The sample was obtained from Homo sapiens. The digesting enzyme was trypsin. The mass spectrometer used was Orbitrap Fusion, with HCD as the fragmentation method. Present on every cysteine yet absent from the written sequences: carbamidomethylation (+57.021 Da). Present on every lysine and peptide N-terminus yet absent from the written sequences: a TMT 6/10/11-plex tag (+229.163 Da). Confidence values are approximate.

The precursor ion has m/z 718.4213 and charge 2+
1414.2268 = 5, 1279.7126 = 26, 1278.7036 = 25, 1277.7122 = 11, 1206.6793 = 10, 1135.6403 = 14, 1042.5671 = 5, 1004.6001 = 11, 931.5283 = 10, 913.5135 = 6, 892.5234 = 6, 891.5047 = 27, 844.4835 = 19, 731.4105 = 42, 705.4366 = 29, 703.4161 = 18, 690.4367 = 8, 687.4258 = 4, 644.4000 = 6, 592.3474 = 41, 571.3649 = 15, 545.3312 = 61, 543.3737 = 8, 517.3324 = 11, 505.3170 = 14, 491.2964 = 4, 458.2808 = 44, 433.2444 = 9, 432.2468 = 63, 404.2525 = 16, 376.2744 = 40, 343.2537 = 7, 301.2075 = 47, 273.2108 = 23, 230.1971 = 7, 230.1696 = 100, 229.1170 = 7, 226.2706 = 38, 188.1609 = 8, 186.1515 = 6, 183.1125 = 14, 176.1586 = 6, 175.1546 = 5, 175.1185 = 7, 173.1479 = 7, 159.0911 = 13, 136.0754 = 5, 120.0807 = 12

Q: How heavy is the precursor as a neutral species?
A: Take the m/z, subtract 1.00728, multiply what remains by 2, and you get 1434.828 Da.

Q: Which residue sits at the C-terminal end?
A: Lysine, K.

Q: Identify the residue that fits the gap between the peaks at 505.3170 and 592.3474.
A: Measured gap 87.0304 versus residue mass 87.0320: a match to serine (S).

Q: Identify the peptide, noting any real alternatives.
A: AMLWLSEK
Probability: 0.99

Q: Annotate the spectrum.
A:
230.1696	whole tag
432.2468	b2
545.3312	b3
301.2075	b1
731.4105	b4
592.3474	y3
376.2744	y1
705.4366	y4
891.5047	y5
273.2108	a1
844.4835	b5
703.4161	a4
404.2525	a2
1135.6403	y7
505.3170	y2
159.0911	imm. W
517.3324	a3
1004.6001	y6
931.5283	b6
913.5135	b6-H2O
1042.5671	b7-H2O
687.4258	y4-H2O

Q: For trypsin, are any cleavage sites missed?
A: Zero missed sites.